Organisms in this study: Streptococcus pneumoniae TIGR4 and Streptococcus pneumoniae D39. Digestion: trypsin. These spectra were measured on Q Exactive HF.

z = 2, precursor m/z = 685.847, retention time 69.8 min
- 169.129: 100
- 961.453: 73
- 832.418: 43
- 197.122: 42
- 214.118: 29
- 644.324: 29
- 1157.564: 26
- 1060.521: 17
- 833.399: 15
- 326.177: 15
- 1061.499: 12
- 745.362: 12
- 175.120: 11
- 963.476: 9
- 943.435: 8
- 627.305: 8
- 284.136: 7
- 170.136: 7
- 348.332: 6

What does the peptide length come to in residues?
11 residues long.

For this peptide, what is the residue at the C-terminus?
R, that is, arginine.

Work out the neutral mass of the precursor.
Using (m/z − 1.00728) × 2, the mass is 1369.679 Da.

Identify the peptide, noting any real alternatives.
VNPVESTPWWR [99%]

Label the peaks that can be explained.
175.120 → y1
644.324 → y4
832.418 → y6
961.453 → y7
1060.521 → y8
1157.564 → y9
214.118 → b2
627.305 → y4-NH3
943.435 → y7-H2O

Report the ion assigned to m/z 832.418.
mz=832.418; ion=y6; description=the last 6 residues (STPWWR), charge 1+

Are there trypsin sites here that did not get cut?
None.

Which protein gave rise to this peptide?
Pyruvate oxidase (spxB, Q54970, Streptococcus pneumoniae), residues 331 to 341.

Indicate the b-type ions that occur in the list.
b2.